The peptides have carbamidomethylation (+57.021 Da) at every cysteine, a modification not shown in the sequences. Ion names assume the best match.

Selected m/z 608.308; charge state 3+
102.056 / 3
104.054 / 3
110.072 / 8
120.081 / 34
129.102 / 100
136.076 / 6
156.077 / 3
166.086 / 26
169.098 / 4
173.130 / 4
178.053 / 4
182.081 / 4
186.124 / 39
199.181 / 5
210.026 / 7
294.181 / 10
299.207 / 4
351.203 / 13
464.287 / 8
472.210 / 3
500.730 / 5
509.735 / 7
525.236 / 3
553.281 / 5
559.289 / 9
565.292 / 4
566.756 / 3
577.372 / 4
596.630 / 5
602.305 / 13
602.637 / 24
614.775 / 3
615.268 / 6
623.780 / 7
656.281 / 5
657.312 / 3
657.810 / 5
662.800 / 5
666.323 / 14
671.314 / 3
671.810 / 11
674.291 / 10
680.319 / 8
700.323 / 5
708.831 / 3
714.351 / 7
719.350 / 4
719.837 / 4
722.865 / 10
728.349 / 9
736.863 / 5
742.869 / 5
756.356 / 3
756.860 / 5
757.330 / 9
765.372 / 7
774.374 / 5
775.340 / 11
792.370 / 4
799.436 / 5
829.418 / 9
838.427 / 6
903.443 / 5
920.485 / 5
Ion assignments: 166.086: y1 | 294.181: y2 | 351.203: y3 | 464.287: y4 | 577.372: y5 | 920.485: y8 | 565.292: y15 3+ | 472.210: b4 | 674.291: b6 | 775.340: b7 | 903.443: b8 | 509.735: b9 2+ | 566.756: b10 2+ | 623.780: b11 2+ | 680.319: b12 2+ | 736.863: b13 2+ | 765.372: b14 2+ | 829.418: b15 2+ | 838.427: y15-H2O 2+ | 525.236: b5-H2O | 656.281: b6-H2O | 757.330: b7-H2O | 500.730: b9-H2O 2+ | 614.775: b11-H2O 2+ | 615.268: b11-NH3 2+ | 671.314: b12-H2O 2+ | 671.810: b12-NH3 2+ | 728.349: b13-NH3 2+ | 756.860: b14-NH3 2+ | 102.056: a1 | 602.305: p-H2O 3+ | 602.637: p-NH3 3+ | 186.124: int GK | 299.207: int LGK | 104.054: M immonium | 120.081: F immonium
Sequence: EGERAMTKDNNLLGKF
Conf.: 99%
Alternative assignments: none
Modified residues: none
Formula: C77H127N23O26S
Monoisotopic mass: 1821.9043 Da
Share of listed intensity explained: 57%
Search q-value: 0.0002

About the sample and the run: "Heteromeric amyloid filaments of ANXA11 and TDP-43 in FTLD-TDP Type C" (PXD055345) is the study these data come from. The sample was sourced from Homo sapiens. Sample details: material: prefrontal cortex, sarkosyl-insoluble filament extract; clinical group: FTLD-TDP type C; extract: sarkosyl-insoluble, chymotrypsin digest; fraction: 3. The protein sample was treated with chymotrypsin for digestion. Tandem mass spectra were obtained on Q Exactive Plus by means of HCD fragmentation.